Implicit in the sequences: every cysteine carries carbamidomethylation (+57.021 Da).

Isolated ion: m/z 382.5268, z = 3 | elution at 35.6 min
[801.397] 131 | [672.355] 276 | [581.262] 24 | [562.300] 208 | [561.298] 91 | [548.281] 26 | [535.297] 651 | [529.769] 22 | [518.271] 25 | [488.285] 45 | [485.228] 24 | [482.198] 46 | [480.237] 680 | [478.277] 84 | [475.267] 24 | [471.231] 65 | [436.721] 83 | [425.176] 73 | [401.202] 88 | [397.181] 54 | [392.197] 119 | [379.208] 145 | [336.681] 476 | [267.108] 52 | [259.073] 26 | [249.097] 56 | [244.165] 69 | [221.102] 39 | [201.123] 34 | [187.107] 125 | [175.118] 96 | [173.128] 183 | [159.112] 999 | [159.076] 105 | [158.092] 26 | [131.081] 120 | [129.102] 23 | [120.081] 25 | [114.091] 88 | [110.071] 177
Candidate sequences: {"SVSAEHGVGFR": 0.99}
Chemical formula: C49H76N16O16 | Matched intensity: 82% | From protein: D-2-hydroxyglutarate dehydrogenase, mitochondrial (D2HGDH, Q8N465) | Residues: 471-481 | Species: Homo sapiens | Observed mass: 1144.559 Da | Order not fixed by the main ion series: G9-F10
Identified fragments: y1 (175.118); y3 (379.208); y4 (478.277); y5 (535.297); y6 (672.355); y6++ (336.681); y7 (801.397); y7++ (401.202); y8++ (436.721); y9++ (480.237); y10++ (529.769); b2 (187.107); y1-NH3 (158.092); y5-NH3 (518.271); y7-H2O++ (392.197); y9-H2O++ (471.231); a2 (159.112); int SA-CO (131.081); int SA (159.076); int EH-H2O (249.097); int EH (267.108); int SAEH (425.176); imm(H) (110.071); imm(F) (120.081)

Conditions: Taxonomy: Homo sapiens. Fragmentation used: HCD.